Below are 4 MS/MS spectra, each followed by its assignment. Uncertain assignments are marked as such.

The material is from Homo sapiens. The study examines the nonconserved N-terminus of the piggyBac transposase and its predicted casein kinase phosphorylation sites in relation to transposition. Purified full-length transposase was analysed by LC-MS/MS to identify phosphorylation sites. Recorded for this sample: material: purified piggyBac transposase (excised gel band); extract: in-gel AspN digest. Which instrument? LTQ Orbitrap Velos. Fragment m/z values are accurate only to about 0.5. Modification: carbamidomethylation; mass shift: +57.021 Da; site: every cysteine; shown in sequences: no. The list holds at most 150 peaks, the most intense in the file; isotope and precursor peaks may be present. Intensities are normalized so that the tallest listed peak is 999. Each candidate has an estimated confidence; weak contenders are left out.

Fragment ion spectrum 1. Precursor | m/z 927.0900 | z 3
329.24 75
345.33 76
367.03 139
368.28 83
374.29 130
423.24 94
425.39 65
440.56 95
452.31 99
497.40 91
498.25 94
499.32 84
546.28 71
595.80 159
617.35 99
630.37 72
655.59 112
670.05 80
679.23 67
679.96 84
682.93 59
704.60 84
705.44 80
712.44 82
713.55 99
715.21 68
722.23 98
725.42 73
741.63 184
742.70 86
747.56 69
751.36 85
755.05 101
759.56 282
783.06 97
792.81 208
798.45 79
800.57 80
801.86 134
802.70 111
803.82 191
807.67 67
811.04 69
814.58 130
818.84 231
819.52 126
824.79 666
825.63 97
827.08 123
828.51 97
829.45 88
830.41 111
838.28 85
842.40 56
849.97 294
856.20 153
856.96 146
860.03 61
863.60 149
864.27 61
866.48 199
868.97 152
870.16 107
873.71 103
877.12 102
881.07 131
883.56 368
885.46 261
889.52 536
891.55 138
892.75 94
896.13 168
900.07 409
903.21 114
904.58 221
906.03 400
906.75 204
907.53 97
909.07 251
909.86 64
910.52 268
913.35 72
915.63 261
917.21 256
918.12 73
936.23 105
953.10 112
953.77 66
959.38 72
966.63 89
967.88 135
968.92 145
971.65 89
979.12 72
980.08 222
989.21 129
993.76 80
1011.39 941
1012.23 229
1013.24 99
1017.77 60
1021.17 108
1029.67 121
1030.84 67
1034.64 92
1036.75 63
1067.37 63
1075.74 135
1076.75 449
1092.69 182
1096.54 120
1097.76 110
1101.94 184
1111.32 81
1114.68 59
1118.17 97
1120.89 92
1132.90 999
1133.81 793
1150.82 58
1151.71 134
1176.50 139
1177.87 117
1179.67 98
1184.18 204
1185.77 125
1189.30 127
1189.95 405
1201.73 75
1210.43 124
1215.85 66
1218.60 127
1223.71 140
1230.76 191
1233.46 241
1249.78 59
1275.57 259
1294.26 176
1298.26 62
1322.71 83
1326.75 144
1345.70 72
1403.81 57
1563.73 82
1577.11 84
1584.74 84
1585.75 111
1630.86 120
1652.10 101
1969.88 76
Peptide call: not identified

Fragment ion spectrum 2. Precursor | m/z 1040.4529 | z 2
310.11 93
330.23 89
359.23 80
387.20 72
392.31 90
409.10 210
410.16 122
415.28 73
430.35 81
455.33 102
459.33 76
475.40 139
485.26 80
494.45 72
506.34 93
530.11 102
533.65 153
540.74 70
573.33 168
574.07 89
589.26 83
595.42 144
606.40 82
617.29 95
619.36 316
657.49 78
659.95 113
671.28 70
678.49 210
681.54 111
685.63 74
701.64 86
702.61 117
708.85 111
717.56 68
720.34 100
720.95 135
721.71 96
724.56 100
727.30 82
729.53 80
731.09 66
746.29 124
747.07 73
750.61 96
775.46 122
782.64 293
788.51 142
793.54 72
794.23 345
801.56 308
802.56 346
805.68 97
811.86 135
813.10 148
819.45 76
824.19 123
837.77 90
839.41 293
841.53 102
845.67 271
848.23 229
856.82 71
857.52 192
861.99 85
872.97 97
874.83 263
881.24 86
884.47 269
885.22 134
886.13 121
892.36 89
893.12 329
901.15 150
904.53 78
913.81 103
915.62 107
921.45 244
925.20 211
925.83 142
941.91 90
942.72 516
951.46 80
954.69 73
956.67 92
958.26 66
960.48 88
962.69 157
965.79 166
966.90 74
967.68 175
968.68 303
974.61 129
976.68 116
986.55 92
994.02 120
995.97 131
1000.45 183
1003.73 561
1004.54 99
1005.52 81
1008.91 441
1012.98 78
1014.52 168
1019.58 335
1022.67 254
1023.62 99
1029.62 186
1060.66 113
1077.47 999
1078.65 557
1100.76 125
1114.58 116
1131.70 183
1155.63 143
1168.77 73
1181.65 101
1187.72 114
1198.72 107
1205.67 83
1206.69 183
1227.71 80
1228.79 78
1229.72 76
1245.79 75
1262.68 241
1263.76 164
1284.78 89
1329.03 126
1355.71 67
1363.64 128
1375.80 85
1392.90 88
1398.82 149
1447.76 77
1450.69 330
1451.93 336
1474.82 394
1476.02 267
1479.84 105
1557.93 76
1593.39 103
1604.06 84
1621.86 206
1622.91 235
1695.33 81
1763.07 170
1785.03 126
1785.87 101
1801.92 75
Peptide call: DASINESTGKPQM(ox)VM(ox)YYN
Assignment confidence: 98%
Formula: C87H134N22O33S2
Calculated mass: 2078.8925 Da
Cleavages seen: 10 of 17
Identified fragments:
b4 387.20
y3 459.33
y4-NH3 589.26
y4 606.40
b9-H2O 857.52
b16^2+ 893.12
b10-NH3 986.55
b10 1003.73
b10 iso1 1004.54
y8 1077.47
y8 iso1 1078.65
y9 1205.67
y10 1262.68
y10 iso1 1263.76
y11 1363.64
b13 1375.80
y12 1450.69
b14 1474.82
b15 1621.86
b15 iso1 1622.91

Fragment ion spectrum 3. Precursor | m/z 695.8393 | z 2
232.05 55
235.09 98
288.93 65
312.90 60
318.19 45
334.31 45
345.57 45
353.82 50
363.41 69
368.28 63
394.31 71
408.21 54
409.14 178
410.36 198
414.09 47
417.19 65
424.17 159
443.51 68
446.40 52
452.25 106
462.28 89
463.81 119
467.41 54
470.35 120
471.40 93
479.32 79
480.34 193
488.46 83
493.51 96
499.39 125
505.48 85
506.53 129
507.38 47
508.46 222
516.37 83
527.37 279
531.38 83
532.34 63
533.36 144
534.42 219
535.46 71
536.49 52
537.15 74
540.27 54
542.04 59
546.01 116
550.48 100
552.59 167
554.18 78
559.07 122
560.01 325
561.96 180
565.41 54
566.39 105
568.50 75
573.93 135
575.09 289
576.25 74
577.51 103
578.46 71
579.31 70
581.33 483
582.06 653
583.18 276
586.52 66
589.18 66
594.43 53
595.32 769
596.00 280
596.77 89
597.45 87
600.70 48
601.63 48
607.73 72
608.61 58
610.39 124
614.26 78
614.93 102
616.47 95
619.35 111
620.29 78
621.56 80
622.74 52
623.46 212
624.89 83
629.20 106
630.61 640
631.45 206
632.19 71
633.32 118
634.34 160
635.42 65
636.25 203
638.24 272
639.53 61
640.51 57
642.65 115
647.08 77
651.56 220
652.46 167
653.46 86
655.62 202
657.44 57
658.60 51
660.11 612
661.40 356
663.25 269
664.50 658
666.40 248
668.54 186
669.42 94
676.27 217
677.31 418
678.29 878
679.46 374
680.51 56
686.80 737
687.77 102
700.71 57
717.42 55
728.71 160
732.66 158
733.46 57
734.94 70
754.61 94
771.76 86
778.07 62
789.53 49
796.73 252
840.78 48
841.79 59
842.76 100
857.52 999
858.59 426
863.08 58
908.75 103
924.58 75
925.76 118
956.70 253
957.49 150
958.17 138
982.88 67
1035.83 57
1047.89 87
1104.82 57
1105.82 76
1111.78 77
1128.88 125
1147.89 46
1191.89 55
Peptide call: SLSM(ox)VYVSVM(ox)SR
Assignment confidence: 99%
Formula: C58H99N15O20S2
Calculated mass: 1389.6632 Da
Cleavages seen: 6 of 11
Identified fragments:
a5 506.53
y4 508.46
b5-H2O 516.37
b5 534.42
b5 iso1 535.46
y9^2+ 552.59
y5 595.32
y10^2+ 596.00
p-H2O^2+ 686.80
b7 796.73
y7 857.52
y7 iso1 858.59
y8 956.70
b10-H2O 1111.78

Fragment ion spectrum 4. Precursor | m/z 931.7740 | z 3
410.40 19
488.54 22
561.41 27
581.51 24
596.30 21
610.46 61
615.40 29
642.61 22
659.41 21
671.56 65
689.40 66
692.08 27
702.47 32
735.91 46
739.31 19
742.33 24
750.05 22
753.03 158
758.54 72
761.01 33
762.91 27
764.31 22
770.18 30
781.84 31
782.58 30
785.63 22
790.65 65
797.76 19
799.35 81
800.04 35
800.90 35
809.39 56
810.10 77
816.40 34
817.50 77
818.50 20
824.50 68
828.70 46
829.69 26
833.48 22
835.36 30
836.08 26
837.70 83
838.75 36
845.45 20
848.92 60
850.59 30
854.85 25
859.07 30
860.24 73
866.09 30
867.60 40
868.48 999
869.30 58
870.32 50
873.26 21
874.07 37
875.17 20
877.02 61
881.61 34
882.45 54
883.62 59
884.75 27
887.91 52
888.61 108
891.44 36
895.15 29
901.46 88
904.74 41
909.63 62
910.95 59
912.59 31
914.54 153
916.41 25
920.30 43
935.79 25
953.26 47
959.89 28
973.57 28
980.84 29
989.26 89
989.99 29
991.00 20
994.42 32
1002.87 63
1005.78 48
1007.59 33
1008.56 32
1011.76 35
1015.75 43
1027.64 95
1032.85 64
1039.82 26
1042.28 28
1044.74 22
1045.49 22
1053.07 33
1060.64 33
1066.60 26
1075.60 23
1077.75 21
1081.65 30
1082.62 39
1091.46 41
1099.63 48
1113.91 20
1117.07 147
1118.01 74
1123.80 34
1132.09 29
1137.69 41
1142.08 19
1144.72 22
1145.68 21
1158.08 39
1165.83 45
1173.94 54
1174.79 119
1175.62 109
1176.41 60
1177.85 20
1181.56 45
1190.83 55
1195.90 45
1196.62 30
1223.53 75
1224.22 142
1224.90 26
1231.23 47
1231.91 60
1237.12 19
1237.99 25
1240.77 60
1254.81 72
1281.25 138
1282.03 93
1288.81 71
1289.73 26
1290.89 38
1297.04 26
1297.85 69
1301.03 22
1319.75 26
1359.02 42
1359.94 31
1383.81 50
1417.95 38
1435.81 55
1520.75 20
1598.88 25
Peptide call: SINESTGKPQM(ox)VM(ox)YYNQTKGGVDTL
Assignment confidence: 98%
Formula: C118H189N31O43S2
Calculated mass: 2792.2997 Da
Cleavages seen: 6 of 24
Identified fragments:
y6 561.41
b8-H2O 799.35
b8 817.50
b8 iso1 818.50
y9-NH3 901.46
b9 914.54
y17^2+ 989.26
b19^2+ 1117.07
b23^2+ 1281.25
b13 1435.81
b14 1598.88